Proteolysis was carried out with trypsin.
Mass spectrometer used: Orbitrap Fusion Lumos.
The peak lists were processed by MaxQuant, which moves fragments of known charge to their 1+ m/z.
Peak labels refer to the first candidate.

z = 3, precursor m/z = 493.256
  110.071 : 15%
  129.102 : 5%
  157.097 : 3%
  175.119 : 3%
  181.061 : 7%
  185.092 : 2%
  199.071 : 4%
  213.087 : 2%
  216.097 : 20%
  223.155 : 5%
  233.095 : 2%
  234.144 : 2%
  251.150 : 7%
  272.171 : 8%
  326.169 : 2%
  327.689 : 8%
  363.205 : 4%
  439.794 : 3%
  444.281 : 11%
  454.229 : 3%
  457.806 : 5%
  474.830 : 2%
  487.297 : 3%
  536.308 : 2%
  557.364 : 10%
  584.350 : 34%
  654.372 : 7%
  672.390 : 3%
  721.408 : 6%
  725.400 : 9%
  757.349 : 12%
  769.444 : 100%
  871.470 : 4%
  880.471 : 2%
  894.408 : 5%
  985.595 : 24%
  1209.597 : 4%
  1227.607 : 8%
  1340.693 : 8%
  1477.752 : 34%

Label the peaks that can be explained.
175.119 y1 +R
487.297 y4 +NVV
584.350 y5 +P
721.408 y6 +H
1227.607 y10
1340.693 y11 +L
251.150 b2 +HL
757.349 b6
894.408 b7 +H
1209.597 y10-H2O
223.155 a2
1477.752 precursor
110.071 imm H

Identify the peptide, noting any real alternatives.
HLETFEHPNVVR (99%)